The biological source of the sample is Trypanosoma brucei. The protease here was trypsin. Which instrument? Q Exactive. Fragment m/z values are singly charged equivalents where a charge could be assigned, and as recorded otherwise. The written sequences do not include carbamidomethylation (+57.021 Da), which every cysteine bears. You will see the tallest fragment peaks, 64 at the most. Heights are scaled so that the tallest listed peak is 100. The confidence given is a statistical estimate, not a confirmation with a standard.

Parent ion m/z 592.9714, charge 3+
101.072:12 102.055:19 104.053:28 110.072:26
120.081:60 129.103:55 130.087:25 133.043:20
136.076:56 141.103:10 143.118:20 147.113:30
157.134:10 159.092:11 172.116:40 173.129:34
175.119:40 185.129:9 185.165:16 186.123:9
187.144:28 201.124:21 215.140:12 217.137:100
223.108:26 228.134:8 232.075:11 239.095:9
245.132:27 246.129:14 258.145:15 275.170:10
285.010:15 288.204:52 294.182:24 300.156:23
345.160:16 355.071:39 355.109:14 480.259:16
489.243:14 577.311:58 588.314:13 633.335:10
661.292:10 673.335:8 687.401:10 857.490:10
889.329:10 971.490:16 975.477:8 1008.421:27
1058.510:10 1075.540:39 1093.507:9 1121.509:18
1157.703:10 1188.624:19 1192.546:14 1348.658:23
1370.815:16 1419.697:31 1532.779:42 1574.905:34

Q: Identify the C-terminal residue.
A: The residue is lysine (K).

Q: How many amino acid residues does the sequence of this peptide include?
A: Its length is 15 residues.

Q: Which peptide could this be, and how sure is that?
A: MILACIGVTREEEQK
Certainty: 99%

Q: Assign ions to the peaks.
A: 147.113 = y1, 275.170 = y2, 1075.540 = y9, 1188.624 = y10, 1348.658 = y11, 1419.697 = y12, 1532.779 = y13, 245.132 = b2, 129.103 = y1-H2O, 130.087 = y1-NH3, 258.145 = y2-NH3, 1058.510 = y9-NH3, 217.137 = a2, 345.160 = internal LAC, 101.072 = Q immonium, 102.055 = E immonium, 104.053 = M immonium, 133.043 = C(cam) immonium

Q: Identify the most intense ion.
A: Identity of m/z 217.137: a2 - the first 2 residues (MI), charge 1+, minus CO.

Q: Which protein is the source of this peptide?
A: C3H1-type domain-containing protein (Tb11.46.0009, Q386W1), residues 243 to 257.

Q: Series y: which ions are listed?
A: y1, y2, y9, y10, y11, y12 and y13.